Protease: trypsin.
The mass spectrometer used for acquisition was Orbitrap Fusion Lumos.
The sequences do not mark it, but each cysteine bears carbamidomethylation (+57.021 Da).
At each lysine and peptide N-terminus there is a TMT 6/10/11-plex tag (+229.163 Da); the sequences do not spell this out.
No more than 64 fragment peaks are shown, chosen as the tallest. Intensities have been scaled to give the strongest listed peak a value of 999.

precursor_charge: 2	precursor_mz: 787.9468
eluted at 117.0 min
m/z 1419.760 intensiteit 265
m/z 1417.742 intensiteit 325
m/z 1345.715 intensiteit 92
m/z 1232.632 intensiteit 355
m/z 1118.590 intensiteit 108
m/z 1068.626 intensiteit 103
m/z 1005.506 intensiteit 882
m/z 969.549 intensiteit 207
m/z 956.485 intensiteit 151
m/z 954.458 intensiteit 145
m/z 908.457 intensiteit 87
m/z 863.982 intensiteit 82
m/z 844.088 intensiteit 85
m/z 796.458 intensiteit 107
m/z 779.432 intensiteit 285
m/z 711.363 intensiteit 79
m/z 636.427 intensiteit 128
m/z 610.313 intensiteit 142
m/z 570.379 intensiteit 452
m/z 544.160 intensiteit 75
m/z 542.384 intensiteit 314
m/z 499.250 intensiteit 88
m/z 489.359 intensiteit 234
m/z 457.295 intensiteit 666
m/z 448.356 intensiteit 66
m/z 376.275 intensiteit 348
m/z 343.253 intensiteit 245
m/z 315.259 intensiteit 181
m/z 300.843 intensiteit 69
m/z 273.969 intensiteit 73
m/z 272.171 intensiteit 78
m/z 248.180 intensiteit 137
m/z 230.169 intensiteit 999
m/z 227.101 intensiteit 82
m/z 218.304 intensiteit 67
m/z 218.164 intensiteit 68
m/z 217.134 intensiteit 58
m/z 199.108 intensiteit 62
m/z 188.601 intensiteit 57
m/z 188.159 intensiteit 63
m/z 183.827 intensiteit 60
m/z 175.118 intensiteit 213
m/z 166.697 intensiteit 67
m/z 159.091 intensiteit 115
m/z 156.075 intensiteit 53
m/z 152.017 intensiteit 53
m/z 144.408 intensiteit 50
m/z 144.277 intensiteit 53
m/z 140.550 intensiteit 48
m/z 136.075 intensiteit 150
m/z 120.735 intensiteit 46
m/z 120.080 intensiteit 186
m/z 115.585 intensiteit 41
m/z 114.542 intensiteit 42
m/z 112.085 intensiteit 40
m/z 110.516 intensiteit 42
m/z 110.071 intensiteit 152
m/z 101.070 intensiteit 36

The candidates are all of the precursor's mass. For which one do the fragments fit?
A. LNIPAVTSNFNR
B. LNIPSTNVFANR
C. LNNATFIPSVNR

Candidate B, LNIPSTNVFANR.

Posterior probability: 99%
Peak annotations: 175.12 (y(1)); 908.46 (y(8)); 1005.51 (y(9)); 1118.59 (y(10)); 1232.63 (y(11)); 343.25 (b(1)); 457.30 (b(2)); 570.38 (b(3)); 969.55 (b(7)); 1068.63 (b(8)); 315.26 (a(1)); 542.38 (a(3)); 779.43 (p-NH3++); 499.25 (int(PSTNV)); 112.09 (imm. R-NH3); 120.08 (imm. F); 230.17 (intact tag)